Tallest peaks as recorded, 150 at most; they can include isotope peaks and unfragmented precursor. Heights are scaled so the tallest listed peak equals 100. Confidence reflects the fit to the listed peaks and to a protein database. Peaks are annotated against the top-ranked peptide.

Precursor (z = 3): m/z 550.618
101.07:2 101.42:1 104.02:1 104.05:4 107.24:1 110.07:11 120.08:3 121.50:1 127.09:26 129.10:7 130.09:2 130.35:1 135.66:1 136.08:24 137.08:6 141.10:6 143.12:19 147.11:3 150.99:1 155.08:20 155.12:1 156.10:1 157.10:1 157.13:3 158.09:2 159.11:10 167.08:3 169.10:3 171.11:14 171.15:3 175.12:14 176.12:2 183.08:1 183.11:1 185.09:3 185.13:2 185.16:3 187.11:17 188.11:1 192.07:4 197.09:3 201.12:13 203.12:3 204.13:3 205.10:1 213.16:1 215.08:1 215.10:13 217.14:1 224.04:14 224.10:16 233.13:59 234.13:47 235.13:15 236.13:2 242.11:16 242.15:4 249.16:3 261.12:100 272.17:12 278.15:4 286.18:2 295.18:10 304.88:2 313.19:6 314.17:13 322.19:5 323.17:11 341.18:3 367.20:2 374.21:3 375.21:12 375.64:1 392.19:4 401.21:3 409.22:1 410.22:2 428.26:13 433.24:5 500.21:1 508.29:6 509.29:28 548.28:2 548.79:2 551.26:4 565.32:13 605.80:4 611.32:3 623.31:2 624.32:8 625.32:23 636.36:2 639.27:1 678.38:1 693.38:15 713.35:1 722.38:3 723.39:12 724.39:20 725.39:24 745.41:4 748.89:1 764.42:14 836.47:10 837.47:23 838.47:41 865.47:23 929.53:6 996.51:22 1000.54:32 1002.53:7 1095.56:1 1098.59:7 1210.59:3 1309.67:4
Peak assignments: y1+ 175.12, y2+ 272.17, y4+ 428.26, y5+ 565.32, y6+ 636.36, y7+ 693.38, y8+ 764.42, y9+ 865.47, y9++ 433.24, y10+ 996.51, y11+ 1095.56, y12+ 1210.59, y12++ 605.80, y13+ 1309.67, b2+ 155.08, b3+ 242.11, b4+ 341.18, y1-NH3+ 158.09, b3-H2O+ 224.10, b4-H2O+ 323.17, a2+ 127.09, a4+ 313.19, int. SVV 286.18, int. VVD 314.17, int. SVVD 401.21, Imm-M 104.05, Imm-H 110.07, y1+ iso1 176.12
Peptide: GPSVVDVMTAGAHGVPR
Confidence in the match: 99%
Chemical formula: C70H116N22O22S; Share of listed intensity explained: 27%; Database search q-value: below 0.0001; Taxon: Bacillus subtilis; Order not fixed by the main ion series: G1-P2, G14-V15

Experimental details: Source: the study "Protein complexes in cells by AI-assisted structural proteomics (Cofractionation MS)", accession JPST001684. The sample was obtained from Bacillus subtilis subsp. subtilis str. 168. Sample details: strain: 168. Protease for the digest: trypsin. For these measurements the instrument was Q Exactive.